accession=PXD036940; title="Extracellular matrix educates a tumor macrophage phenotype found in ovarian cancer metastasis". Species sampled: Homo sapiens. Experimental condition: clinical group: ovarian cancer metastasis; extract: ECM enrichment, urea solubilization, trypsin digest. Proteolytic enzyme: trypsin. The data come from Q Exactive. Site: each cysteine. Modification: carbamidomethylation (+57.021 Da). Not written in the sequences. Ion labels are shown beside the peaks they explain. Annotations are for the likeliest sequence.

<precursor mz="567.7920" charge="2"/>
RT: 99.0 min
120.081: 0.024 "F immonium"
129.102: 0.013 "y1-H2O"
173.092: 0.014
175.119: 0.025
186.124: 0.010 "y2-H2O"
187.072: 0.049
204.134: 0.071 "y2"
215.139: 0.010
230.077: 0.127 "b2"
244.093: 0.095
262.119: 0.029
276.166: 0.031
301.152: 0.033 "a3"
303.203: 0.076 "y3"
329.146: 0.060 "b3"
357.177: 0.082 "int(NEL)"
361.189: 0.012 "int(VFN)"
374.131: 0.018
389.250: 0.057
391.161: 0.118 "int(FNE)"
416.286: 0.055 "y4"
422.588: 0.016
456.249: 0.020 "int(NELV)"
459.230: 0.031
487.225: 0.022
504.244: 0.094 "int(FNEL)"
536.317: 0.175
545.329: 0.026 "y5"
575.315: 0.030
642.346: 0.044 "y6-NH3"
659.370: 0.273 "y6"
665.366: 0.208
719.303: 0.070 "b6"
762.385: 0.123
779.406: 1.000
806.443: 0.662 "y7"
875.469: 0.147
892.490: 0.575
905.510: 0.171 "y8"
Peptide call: [+43.0058]-GEVFNELVGK, probability 85%
Mods: carbamylation on the N-terminus
Theoretical neutral mass: 1133.5717 Da
Precursor mass error: -2.0 ppm
Share of listed intensity explained: 43%
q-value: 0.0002
Taxon: Homo sapiens
Precursor neutral mass: 1133.569 Da
Order not fixed by the main ion series: G1-E2, G9-K10